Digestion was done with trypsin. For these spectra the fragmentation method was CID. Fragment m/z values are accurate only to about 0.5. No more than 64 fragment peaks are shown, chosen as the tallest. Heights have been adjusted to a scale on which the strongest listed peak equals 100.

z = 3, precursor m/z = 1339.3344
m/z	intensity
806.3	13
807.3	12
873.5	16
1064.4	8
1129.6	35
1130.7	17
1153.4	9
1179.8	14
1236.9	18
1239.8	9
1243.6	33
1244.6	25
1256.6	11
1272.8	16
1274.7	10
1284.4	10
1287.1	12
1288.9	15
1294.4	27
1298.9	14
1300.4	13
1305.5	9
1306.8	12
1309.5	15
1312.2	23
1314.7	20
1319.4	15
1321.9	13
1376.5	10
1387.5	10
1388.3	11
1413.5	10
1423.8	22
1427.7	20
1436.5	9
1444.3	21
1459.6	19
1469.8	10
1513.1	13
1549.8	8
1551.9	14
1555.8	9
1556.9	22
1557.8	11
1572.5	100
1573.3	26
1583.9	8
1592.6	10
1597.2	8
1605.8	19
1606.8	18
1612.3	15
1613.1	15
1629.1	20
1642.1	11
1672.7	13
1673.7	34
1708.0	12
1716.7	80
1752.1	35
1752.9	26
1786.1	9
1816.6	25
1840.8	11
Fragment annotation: y8 at 806.3 | y11 at 1129.6 | y12 at 1243.6 | y13 at 1314.7 | y14 at 1427.7 | y16 at 1555.8 | y24++ at 1179.8 | y28++ at 1423.8 | y31++ at 1572.5 | y33++ at 1672.7 | y34++ at 1716.7 | y35++ at 1752.1 | y36++ at 1816.6 | b28++ at 1387.5 | b29++ at 1444.3 | b32++ at 1605.8 | b12-NH3 at 1153.4 | y11 isotope at 1130.7 | y12 isotope at 1244.6
Putative IDs:
* AELAEASSNPEAFLLDALHSSGYSGALANPLIASEASVSR (90%)
Mods: none
Formula: C174H275N47O62
Monoisotopic mass: 4014.9811 Da
Precursor mass error: +0.1 ppm
Intensity explained: 45%
Bond coverage: 13 of 39
Observed mass: 4014.981 Da
Order taken from the database: A1-A4, S8-N9, P10-A12, F13-D16, A17-S24, G25-A26, P30-I32, A33-R40